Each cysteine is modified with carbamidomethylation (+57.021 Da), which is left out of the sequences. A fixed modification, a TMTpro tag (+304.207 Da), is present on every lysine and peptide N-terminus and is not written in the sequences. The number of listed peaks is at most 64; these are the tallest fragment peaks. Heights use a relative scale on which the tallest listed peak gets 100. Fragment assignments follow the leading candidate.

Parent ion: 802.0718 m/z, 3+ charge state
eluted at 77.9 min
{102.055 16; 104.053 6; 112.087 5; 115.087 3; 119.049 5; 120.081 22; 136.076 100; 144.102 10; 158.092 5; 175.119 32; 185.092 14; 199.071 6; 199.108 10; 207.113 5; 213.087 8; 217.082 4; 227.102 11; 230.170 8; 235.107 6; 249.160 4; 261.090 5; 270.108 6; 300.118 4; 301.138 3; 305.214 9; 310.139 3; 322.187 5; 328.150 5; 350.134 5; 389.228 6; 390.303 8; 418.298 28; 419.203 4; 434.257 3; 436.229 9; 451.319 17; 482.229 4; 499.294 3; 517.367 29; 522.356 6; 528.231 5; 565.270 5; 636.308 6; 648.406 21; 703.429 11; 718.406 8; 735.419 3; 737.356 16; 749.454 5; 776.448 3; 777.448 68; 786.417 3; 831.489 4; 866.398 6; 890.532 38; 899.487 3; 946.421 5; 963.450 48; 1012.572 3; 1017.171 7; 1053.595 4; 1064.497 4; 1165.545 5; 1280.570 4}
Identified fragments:
Imm-E 102.06
Imm-M 104.05
Imm-R-NH3 112.09
Imm-F 120.08
Imm-Y 136.08
y1-NH3 158.09
y1 175.12
internal DT-H2O 199.07
internal TP 199.11
internal YA-CO 207.11
internal DT 217.08
internal PE 227.10
internal YA 235.11
internal ME 261.09
tag ion 305.21
internal TPE-H2O 310.14
y2 322.19
internal TPE 328.15
internal YAD 350.13
a1 390.30
b1 418.30
y3-NH3 419.20
y3 436.23
y8^2+ 482.23
b2 517.37
internal PETAE 528.23
y4 565.27
y5 636.31
b3 648.41
y6 737.36
a4 749.45
b4 777.45
y7 866.40
b5 890.53
y8-NH3 946.42
y8 963.45
b6 1053.60
y9 1064.50
y10 1165.55
y11 1280.57
Assignment: IVMELYADTTPETAENFR [0.99]
PTMs: only the fixed ones
Elemental formula: C100[13C]7H167N23[15N]2O35S
Calculated monoisotopic mass: 2403.1953 Da
Error: -0.7 ppm
Protein match: Peptidyl-prolyl cis-trans isomerase CYP19-1 (CYP19-1, Q38900)
Position in protein: 21-38
Taxon: Arabidopsis thaliana
Order taken from the database: none

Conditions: Sample: Arabidopsis thaliana. Conditions of this sample: material: seedlings; medium: MS solid medium. Digestion enzyme: trypsin. MS2 spectra: HCD, acquired on Q Exactive HF.